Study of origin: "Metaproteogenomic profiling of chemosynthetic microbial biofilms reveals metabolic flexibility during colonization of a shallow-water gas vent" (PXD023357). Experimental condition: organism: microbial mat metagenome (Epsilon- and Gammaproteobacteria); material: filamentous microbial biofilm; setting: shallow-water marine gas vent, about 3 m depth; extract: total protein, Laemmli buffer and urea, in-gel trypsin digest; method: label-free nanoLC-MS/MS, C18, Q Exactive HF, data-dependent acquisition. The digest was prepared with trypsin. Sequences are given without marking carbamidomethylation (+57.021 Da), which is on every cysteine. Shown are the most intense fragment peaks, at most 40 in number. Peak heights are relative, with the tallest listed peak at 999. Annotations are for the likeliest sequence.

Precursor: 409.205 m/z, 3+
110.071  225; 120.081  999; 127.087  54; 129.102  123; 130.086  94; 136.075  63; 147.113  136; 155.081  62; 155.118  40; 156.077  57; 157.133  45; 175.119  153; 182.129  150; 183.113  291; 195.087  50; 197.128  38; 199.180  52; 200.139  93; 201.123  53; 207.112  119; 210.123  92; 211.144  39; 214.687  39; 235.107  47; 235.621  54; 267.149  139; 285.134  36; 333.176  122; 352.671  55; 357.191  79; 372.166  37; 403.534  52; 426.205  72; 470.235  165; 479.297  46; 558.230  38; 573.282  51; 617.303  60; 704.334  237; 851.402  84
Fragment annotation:
y1	147.11
y3	333.18
y4	470.24
y4(2+)	235.62
y5	617.30
y6	704.33
y6(2+)	352.67
y7	851.40
y7(2+)	426.21
y1-H2O	129.10
y1-NH3	130.09
b2-H2O	210.12
b3-H2O	357.19
a2	200.14
internal-HG	195.09
internal-FS-CO	207.11
internal-FS	235.11
internal-FH	285.13
internal-SFH	372.17
immonium H	110.07
immonium F	120.08
Rank 1: QVFFSFHGEK, secure
Elemental formula: C59H80N14O15; Intensity explained: 67%; Measured neutral mass: 1224.593 Da; Order not shown by the fragments: Q1-F3, G8-E9